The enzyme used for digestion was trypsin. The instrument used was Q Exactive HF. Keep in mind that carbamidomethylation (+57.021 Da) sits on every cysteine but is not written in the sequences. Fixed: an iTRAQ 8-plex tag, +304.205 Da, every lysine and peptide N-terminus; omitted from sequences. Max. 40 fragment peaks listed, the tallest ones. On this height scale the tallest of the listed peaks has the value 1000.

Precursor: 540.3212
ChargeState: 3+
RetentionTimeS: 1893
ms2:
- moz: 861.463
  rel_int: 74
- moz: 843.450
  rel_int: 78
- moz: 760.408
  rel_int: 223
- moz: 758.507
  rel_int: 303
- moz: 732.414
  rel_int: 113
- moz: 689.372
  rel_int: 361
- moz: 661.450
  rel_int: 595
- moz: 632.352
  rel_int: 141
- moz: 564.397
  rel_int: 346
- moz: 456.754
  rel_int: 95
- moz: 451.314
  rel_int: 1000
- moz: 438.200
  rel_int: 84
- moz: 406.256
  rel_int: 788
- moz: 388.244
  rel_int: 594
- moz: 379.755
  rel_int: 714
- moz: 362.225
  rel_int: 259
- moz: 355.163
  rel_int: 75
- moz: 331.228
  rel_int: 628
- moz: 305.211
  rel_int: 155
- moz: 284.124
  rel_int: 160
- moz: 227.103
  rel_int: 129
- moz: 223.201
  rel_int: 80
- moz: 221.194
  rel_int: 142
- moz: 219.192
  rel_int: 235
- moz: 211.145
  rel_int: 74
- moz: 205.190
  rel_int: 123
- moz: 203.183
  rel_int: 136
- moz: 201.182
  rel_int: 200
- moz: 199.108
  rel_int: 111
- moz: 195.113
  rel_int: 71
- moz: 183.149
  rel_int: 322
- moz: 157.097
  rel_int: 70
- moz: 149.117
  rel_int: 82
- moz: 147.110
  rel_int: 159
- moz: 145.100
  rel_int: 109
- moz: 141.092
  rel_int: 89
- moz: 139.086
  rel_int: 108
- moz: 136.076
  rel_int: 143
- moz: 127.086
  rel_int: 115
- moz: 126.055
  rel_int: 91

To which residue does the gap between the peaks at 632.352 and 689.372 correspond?
The residue matching the gap of 57.020 is glycine (G), residue mass 57.021.

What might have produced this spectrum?
TPEGATPPIK
Est. probability: 99%
Lower-ranked matches: -

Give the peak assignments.
195.113 internal PP, 199.108 internal TP, 227.103 internal PE, 284.124 internal PEG, 305.211 intact tag, 331.228 y(3)(2+), 379.755 y(4)(2+), 406.256 b(1), 451.314 y(1), 564.397 y(2), 632.352 b(3), 661.450 y(3), 689.372 b(4), 732.414 a(5), 758.507 y(4), 760.408 b(5), 843.450 b(6)-H2O, 861.463 b(6)

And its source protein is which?
Nesprin-2 (SYNE2, A0A452F2C5), residues 4200 to 4209 (not unique: other genes encoding it, 1).

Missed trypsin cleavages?
There are none.